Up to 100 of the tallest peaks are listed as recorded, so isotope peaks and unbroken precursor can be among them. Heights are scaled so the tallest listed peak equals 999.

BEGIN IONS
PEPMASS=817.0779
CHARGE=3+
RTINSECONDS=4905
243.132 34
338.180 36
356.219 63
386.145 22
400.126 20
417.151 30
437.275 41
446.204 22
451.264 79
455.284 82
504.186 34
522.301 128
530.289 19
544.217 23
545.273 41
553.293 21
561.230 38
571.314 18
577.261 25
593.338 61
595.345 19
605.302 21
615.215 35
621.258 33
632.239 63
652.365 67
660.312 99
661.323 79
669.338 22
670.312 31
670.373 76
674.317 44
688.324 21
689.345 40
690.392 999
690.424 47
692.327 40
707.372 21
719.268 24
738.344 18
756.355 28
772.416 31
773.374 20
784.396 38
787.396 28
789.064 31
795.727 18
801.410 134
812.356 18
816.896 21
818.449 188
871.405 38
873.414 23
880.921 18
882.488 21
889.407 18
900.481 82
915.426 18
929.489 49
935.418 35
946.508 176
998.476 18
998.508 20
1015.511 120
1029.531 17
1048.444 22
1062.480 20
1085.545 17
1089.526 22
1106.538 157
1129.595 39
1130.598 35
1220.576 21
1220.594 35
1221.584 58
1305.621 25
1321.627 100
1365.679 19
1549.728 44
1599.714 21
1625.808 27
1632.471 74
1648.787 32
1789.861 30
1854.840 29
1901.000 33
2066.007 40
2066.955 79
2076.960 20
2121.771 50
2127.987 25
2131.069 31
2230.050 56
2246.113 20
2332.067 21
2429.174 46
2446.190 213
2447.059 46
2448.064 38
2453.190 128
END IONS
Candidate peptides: {"ELIVSQMVDITNC[Carbamidomethyl]QQPAALYR": "99%"}
Formula: C105H173N29O34S2; Monoisotopic mass: 2448.2141 Da; Mass error: -0.9 ppm; Bond coverage: 16 of 20; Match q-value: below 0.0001; Stretches of unproven order: E1-L2, S5-Q6, Y20-R21
Fragment assignments: 690.392 y6, 946.508 y8, 1106.538 y9, 801.410 b7, 522.301 y4, 1015.511 b9, 1321.627 y11, 455.284 b4, 900.481 b8, 451.264 y3, 670.373 b6, 652.365 b6-H2O, 356.219 b3, 593.338 y5, 929.489 y8-NH3, 1549.728 y13, 437.275 b4-H2O, 784.396 b7-NH3, 338.180 y2, 243.132 b2, 504.186 internal TNC[Carbamidomethyl]Q, 1648.787 y14, 417.151 internal C[Carbamidomethyl]QQ, 446.204 internal VSQM, 1220.576 y10, 2076.960 y18-NH3, 998.476 b9-NH3

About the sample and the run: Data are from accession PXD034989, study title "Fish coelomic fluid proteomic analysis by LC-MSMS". Digestion was done with trypsin. MS/MS acquired on timsTOF Pro.